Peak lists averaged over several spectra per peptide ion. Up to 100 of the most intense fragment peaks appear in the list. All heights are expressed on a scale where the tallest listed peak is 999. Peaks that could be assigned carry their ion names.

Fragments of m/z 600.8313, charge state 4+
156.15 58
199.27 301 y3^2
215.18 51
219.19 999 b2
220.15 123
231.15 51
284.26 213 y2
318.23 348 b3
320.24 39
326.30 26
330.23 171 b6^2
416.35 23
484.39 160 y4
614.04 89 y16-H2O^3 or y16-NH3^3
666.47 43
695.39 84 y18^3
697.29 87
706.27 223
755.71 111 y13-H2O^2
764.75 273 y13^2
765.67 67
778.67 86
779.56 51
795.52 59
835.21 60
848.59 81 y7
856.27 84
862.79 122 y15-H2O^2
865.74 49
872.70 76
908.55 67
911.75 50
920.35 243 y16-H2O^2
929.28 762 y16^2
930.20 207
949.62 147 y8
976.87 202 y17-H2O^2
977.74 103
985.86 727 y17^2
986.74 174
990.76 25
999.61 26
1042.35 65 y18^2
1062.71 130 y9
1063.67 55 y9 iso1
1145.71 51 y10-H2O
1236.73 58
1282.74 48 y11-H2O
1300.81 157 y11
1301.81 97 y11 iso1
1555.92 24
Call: AFVILDDVVQHTLTNLHSIHK (0.99)
Modified residues: none
Molecular formula: C109H174N30O31
Calculated mass: 2399.2961 Da
Cleavages seen: 13 of 20
Stretches of unproven order: A1-F2, D7-V8, V9-Q10, H11-T12, N15-H17, H20-K21

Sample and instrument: Biological source: Zea mays. The spectra were recorded with HCD fragmentation. Fragments were measured at unit resolution, so match them within 0.5 m/z.